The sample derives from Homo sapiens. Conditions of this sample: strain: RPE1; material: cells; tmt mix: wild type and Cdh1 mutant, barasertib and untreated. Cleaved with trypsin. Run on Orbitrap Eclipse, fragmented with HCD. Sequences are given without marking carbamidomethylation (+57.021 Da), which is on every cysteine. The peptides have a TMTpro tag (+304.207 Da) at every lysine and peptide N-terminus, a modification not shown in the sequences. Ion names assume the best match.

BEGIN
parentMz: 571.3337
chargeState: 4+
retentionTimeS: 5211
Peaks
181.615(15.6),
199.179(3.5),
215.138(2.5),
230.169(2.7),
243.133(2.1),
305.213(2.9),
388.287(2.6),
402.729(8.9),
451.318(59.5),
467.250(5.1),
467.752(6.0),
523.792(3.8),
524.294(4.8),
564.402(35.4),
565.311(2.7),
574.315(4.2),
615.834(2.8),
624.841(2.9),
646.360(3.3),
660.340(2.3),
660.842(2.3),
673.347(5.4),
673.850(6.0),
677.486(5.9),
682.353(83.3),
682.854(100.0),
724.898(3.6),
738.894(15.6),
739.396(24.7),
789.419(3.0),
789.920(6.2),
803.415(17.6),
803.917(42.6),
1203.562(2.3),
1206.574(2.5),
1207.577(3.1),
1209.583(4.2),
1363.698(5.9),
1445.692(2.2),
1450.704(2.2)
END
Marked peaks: 451.32 is y1 +K | 564.40 is y2 +L | 677.49 is y3 +I | 402.73 is b4++ | 467.25 is b5++ +E | 523.79 is b6++ +L | 574.32 is b7++ +T | 624.84 is b8++ +T | 1363.70 is b9 +D | 682.35 is b9++ | 738.89 is b10++ +L | 803.42 is b11++ +E | 565.31 is b7-H2O++ | 615.83 is b8-H2O++ | 673.35 is b9-H2O++ | 215.14 is int LT | 243.13 is int EL | 305.21 is cleaved tag | 467.75 is b5++ 13C | 524.29 is b6++ 13C | 673.85 is b9-H2O++ 13C | 682.85 is b9++ 13C | 739.40 is b10++ 13C
Peptide call: ERVDELTTDLEILK
Match probability: 99%
Next best: none found
Error: +1.3 ppm | Bonds covered: 10 of 13 | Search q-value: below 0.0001 | Species: Homo sapiens | Precursor neutral mass: 2281.306 Da